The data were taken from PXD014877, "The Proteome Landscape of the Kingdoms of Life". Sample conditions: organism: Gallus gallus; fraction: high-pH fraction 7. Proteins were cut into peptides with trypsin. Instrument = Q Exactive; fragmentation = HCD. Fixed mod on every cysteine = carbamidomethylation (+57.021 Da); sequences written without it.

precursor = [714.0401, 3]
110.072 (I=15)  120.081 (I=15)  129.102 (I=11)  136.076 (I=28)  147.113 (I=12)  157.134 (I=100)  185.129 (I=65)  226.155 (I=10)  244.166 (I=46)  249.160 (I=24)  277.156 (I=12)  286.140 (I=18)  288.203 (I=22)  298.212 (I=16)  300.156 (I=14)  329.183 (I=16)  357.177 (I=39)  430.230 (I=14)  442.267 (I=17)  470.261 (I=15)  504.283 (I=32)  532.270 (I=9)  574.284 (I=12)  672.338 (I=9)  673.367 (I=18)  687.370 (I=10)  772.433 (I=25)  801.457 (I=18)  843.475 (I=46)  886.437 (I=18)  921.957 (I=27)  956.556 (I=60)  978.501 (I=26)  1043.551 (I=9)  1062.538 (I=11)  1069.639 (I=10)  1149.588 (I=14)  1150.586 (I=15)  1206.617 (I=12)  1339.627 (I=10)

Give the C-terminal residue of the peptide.
Lysine, K.

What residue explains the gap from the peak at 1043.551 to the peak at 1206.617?
Here the gap is 163.066, a match for tyrosine (Y) with its residue mass of 163.063.

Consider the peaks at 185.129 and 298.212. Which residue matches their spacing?
Difference 113.083, in line with leucine or isoleucine (L/I) (residue mass 113.084).

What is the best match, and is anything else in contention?
AILADIEAHYQNPSLPYPK (very high, 99%)

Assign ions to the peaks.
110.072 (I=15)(imm(H))  120.081 (I=15)(?)  129.102 (I=11)(y1-H2O+)  136.076 (I=28)(imm(Y))  147.113 (I=12)(y1+)  157.134 (I=100)(a2+)  185.129 (I=65)(b2+)  226.155 (I=10)(y2-H2O+)  244.166 (I=46)(y2+)  249.160 (I=24)(?)  277.156 (I=12)(?)  286.140 (I=18)(?)  288.203 (I=22)(?)  298.212 (I=16)(b3+)  300.156 (I=14)(int(LAD))  329.183 (I=16)(?)  357.177 (I=39)(?)  430.230 (I=14)(?)  442.267 (I=17)(?)  470.261 (I=15)(?)  504.283 (I=32)(y4+)  532.270 (I=9)(?)  574.284 (I=12)(?)  672.338 (I=9)(y11++)  673.367 (I=18)(?)  687.370 (I=10)(y6-NH3+)  772.433 (I=25)(?)  801.457 (I=18)(y7+)  843.475 (I=46)(?)  886.437 (I=18)(y15++)  921.957 (I=27)(y16++)  956.556 (I=60)(?)  978.501 (I=26)(y17++)  1043.551 (I=9)(y9+)  1062.538 (I=11)(?)  1069.639 (I=10)(?)  1149.588 (I=14)(?)  1150.586 (I=15)(?)  1206.617 (I=12)(y10+)  1339.627 (I=10)(?)

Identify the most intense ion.
The ion at m/z 157.134 is a2+, corresponding to the first 2 residues (AI), charge 1+, minus CO.

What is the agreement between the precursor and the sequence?
Referenced to the computed m/z of 714.0406, the error is -0.7 ppm.